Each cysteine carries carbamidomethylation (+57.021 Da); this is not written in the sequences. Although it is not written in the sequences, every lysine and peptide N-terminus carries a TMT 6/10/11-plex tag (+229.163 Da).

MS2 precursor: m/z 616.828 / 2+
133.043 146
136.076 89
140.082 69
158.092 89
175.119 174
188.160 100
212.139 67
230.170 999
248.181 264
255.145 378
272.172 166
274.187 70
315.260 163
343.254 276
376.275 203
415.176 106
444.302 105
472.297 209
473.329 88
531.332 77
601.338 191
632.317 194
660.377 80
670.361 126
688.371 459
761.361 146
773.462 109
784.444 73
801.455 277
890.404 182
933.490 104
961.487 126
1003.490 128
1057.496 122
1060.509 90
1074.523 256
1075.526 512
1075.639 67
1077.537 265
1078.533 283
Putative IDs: {"LEESLCPR": 0.99}
PTMs: only the fixed ones; Elemental formula: C49[13C]4H90N13[15N]O17S; Matched intensity: 63%; Bonds covered: 7 of 7; Protein match: E3 ubiquitin-protein ligase TRIM47 (TRIM47, Q96LD4); Taxon: Homo sapiens; Measured neutral mass: 1231.641 Da
Annotated peaks: {"230.17": "cleaved tag", "688.37": "b4", "255.15": "y2-NH3", "801.46": "b5", "343.25": "b1", "472.30": "b2", "632.32": "y5", "601.34": "b3", "890.40": "y7", "175.12": "y1", "272.17": "y2", "315.26": "a1", "761.36": "y6", "133.04": "C(cam) immonium", "961.49": "b6", "670.36": "b4-H2O", "773.46": "a5", "415.18": "y3-NH3", "444.30": "a2", "933.49": "a6", "158.09": "y1-NH3", "660.38": "a4"}

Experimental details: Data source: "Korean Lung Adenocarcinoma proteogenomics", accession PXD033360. The sample was prepared from Homo sapiens. Proteolysis: trypsin. Note that the data were acquired on Q Exactive with HCD fragmentation.